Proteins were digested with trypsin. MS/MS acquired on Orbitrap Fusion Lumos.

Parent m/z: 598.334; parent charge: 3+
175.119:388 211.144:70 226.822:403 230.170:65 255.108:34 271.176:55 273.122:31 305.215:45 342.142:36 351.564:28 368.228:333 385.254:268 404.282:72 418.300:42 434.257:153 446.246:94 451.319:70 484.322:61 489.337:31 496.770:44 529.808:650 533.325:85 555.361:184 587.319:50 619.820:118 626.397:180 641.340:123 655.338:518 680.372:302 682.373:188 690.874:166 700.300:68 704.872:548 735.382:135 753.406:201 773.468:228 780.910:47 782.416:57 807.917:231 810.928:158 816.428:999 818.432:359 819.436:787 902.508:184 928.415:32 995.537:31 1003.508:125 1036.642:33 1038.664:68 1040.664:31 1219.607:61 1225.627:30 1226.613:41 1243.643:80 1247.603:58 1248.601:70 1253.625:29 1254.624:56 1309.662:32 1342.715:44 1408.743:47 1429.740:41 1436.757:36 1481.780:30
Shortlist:
1. (tmtpro)-EVSDREFAAVPIR	very strong
PTMs: a TMTpro tag on the N-terminus
Formula: C73[13C]7H130N20[15N]2O24
Calculated monoisotopic mass: 1791.9804 Da
Identified fragments:
175.119 388 y1
211.144 70 internal PI
226.822 403 ?
230.170 65 ?
255.108 34 ?
271.176 55 y2-17
273.122 31 ?
305.215 45 tag ion
342.142 36 ?
351.564 28 ?
368.228 333 y3-17
385.254 268 y3
404.282 72 ?
418.300 42 ?
434.257 153 b1
446.246 94 b5^2
451.319 70 ?
484.322 61 y4
489.337 31 ?
496.770 44 ?
529.808 650 y9^2
533.325 85 b2
555.361 184 y5
587.319 50 y10^2
619.820 118 b8^2
626.397 180 y6
641.340 123 ?
655.338 518 b9^2
680.372 302 y12^2
682.373 188 ?
690.874 166 ?
700.300 68 ?
704.872 548 b10^2
735.382 135 b4
753.406 201 ?
773.468 228 y7
780.910 47 ?
782.416 57 ?
807.917 231 ?
810.928 158 ?
816.428 999 ?
818.432 359 ?
819.436 787 ?
902.508 184 y8
928.415 32 ?
995.537 31 ?
1003.508 125 b6-17
1036.642 33 ?
1038.664 68 ?
1040.664 31 ?
1219.607 61 ?
1225.627 30 ?
1226.613 41 ?
1243.643 80 y11-17
1247.603 58 ?
1248.601 70 ?
1253.625 29 ?
1254.624 56 ?
1309.662 32 b9
1342.715 44 y12-17
1408.743 47 b10
1429.740 41 ?
1436.757 36 ?
1481.780 30 ?